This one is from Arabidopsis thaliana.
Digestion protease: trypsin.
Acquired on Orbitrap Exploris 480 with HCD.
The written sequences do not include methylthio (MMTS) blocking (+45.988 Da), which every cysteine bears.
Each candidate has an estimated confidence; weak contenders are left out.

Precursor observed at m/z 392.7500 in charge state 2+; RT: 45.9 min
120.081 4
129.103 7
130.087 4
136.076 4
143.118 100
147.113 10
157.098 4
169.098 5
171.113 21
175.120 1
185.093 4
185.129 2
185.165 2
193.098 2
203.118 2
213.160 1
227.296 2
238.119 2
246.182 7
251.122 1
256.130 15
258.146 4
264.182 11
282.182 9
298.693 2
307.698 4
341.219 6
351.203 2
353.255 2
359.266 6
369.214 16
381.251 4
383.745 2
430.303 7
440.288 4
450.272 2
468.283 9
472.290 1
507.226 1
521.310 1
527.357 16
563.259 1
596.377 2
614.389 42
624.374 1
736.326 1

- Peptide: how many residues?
  It contains 8 residues.

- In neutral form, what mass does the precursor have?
  The value is 783.485 Da, the product of (m/z − 1.00728) and 2.

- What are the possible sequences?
  GISPALVK
P(correct): 99%
Competing matches: none found

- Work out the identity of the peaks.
  147.113: y1; 246.182: y2; 359.266: y3; 430.303: y4; 527.357: y5; 264.182: y5++; 614.389: y6; 307.698: y6++; 171.113: b2; 258.146: b3; 129.103: y1-H2O; 130.087: y1-NH3; 596.377: y6-H2O; 298.693: y6-H2O++; 521.310: b6-H2O; 143.118: a2; 383.745: parent-H2O++; 157.098: internal-SP-CO; 169.098: internal-PA; 185.093: internal-SP; 185.129: internal-AL; 185.165: internal-LV-CO; 213.160: internal-LV; 238.119: internal-SPA-H2O; 256.130: internal-SPA; 282.182: internal-PAL; 369.214: internal-ISPA; 381.251: internal-PALV

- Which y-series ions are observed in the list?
  y1, y2, y3, y4, y5 and y6.